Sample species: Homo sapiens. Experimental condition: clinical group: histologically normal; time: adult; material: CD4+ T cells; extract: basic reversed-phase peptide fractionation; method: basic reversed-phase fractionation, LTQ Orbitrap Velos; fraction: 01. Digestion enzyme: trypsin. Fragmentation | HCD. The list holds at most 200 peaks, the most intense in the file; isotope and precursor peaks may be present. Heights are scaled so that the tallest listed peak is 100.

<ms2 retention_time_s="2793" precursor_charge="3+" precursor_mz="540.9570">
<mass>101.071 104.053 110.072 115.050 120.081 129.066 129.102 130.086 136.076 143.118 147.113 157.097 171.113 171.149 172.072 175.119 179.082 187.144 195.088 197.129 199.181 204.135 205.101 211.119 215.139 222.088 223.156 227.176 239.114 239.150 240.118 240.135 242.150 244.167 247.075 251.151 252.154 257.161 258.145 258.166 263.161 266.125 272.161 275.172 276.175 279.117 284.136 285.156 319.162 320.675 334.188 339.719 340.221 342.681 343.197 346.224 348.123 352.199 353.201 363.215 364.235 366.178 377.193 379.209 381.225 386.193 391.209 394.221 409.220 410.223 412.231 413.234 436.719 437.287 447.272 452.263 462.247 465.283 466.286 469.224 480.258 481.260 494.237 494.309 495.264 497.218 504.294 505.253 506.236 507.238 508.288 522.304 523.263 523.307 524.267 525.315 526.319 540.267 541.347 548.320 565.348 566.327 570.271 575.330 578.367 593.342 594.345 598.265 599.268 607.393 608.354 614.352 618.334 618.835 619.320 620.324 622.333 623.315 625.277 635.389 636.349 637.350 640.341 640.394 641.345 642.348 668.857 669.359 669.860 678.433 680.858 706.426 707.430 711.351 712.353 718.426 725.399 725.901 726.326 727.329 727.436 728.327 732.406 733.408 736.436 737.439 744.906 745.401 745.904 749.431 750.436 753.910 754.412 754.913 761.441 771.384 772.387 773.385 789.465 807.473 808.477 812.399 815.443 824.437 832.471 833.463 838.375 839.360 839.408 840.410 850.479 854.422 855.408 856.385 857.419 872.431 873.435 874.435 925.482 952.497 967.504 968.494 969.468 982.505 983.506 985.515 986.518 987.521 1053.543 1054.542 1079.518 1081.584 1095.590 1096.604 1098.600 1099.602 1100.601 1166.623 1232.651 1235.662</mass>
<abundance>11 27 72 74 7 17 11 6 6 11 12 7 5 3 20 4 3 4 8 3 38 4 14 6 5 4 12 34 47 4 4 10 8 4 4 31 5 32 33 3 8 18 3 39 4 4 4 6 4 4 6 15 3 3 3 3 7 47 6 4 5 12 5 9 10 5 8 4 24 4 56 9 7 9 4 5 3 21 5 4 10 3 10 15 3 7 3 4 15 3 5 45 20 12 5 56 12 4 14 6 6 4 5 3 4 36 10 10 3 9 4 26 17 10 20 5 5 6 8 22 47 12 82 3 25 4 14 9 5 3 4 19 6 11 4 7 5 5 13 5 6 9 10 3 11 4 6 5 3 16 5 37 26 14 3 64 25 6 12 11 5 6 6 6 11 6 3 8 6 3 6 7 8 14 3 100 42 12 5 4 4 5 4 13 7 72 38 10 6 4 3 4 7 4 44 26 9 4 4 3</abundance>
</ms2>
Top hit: [Carbamyl]-AGLTHIITMDLHQK 0.50 or [Carbamyl]-AGLTHLITMDLHQK 0.50
Leucine and isoleucine cannot be told apart here.
Neutral mass: 1619.849 Da
Explained peaks, assuming the first: 147.113: y1; 275.172: y2; 412.231: y3; 525.315: y4; 263.161: y4^2; 640.341: y5; 320.675: y5^2; 771.384: y6; 386.193: y6^2; 872.431: y7; 436.719: y7^2; 985.515: y8; 1098.600: y9; 1235.662: y10; 618.334: y10^2; 668.857: y11^2; 725.399: y12^2; 753.910: y13^2; 115.050: b1; 172.072: b2; 285.156: b3; 523.263: b5; 636.349: b6; 749.431: b7; 850.479: b8; 129.102: y1-H2O; 130.086: y1-NH3; 258.145: y2-NH3; 394.221: y3-H2O; 508.288: y4-NH3; 622.333: y5-H2O; 623.315: y5-NH3; 377.193: y6-H2O^2; 854.422: y7-H2O; 855.408: y7-NH3; 967.504: y8-H2O; 968.494: y8-NH3; 744.906: y13-H2O^2; 505.253: b5-H2O; 832.471: b8-H2O; 257.161: a3; 608.354: a6; 143.118: int GL-CO; 171.113: int GL; 187.144: int LT-CO; 197.129: int LT-H2O; 199.181: int II-CO; 211.119: int TH-CO; 215.139: int LT; 223.156: int HI-CO; 227.176: int II; 239.114: int TH; 247.075: int MD; 251.151: int HI; 266.125: int HQ; 272.161: int GLT; 334.188: int LTH-H2O; 348.123: int TMD; 352.199: int LTH; 364.235: int HII; 366.178: int DLH; 379.209: int LHQ; 409.220: int GLTH; 465.283: int LTHI; 494.237: int DLHQ; 497.218: int MDLH; 101.071: Q immonium; 104.053: M immonium; 110.072: H immonium; 240.118: int TH isotope; 252.154: int HI isotope; 258.166: a3 isotope; 276.175: y2 isotope; 353.201: int LTH isotope; 410.223: int GLTH isotope; 413.234: y3 isotope; 466.286: int LTHI isotope; 524.267: b5 isotope; 526.319: y4 isotope; 618.835: y10^2 isotope; 637.350: b6 isotope; 641.345: y5 isotope; 642.348: y5 2nd isotope; 669.359: y11^2 isotope; 669.860: y11^2 2nd isotope; 725.901: y12^2 isotope; 745.401: y13-H2O^2 isotope; 745.904: y13-H2O^2 2nd isotope; 750.436: b7 isotope; 754.412: y13^2 isotope; 754.913: y13^2 2nd isotope; 772.387: y6 isotope; 773.385: y6 2nd isotope; 873.435: y7 isotope; 874.435: y7 2nd isotope; 986.518: y8 isotope; 987.521: y8 2nd isotope; 1099.602: y9 isotope; 1100.601: y9 2nd isotope